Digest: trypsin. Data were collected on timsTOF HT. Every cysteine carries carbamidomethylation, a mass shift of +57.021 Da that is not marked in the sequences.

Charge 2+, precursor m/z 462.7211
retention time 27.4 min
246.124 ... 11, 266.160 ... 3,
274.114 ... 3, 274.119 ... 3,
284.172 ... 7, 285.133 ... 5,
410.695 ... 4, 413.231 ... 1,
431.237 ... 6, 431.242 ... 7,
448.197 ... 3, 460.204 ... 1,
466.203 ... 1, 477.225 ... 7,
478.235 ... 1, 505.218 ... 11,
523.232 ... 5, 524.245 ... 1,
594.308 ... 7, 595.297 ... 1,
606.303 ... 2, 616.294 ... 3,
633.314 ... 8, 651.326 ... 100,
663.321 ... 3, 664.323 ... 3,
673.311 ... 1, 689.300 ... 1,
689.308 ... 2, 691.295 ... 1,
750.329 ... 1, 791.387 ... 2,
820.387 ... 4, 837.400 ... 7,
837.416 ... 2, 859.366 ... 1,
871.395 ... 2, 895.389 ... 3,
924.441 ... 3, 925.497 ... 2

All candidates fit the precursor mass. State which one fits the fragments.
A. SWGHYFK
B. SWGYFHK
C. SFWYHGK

Pick B, SWGYFHK. b and y ions that find a matching peak: 4 for A, 6 for B and 1 for C.

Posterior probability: 99%
Annotation:
| m/z | ion |
|---|---|
| 284.172 | y2+ |
| 431.242 | y3+ |
| 594.308 | y4+ |
| 651.326 | y5+ |
| 837.400 | y6+ |
| 274.119 | b2+ |
| 266.160 | y2-H2O+ |
| 413.231 | y3-H2O+ |
| 820.387 | y6-NH3+ |
| 410.695 | y6-NH3++ |
| 246.124 | a2+ |
| 924.441 | precursor+ |
| 285.133 | int. FH |
| 448.197 | int. YFH |
| 505.218 | int. GYFH |